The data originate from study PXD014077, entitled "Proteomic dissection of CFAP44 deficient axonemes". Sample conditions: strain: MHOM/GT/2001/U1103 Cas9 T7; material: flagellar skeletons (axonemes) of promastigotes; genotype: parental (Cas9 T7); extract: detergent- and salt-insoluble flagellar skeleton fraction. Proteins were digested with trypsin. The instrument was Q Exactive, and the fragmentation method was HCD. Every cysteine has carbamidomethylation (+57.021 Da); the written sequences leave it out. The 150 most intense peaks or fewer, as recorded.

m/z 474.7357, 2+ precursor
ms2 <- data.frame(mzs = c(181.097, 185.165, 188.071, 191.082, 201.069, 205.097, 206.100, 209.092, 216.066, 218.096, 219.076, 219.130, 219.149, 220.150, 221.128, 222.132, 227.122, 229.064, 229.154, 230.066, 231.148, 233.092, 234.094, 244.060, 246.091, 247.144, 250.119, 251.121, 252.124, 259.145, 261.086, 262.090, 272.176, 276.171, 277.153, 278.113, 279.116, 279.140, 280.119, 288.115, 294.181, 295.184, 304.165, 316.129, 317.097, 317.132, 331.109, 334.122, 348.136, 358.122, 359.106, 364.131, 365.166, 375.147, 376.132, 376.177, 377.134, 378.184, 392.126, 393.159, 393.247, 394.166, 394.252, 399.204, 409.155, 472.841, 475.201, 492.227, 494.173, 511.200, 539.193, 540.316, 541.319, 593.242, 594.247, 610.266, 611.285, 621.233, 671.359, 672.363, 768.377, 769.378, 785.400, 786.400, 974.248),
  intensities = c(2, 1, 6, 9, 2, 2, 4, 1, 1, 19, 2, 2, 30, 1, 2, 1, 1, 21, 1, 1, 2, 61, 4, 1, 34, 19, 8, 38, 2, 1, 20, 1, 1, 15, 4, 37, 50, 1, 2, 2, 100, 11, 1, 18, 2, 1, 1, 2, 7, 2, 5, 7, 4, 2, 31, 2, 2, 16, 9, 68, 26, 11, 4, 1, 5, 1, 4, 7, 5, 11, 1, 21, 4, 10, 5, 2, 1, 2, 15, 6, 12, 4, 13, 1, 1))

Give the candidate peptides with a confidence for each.
YNMFVFK
Certainty: 0.99

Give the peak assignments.
y2 294.18, int NMF 393.16, b2 278.11, y3 393.25, y4 540.32, b2-NH3 261.09, int MFV 378.18, y2-H2O 276.17, y5 671.36, y6 785.40, y6-NH3 768.38, int NMF 13C 394.17, y2 13C 295.18, b3-NH3 392.13, a2 250.12, int NMFV 492.23, y5 13C 672.36, b3 409.16, y4 13C 541.32, y2-NH3 277.15, y6-NH3 13C 769.38, y3 13C 394.25, y6 13C 786.40, b4-NH3 539.19, b2-NH3 13C 262.09

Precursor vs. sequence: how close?
Expected m/z 474.7360; deviation -0.7 ppm.

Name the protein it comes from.
Uncharacterized protein (LMXM_33_4010, E9B5J6), residues 25 to 31.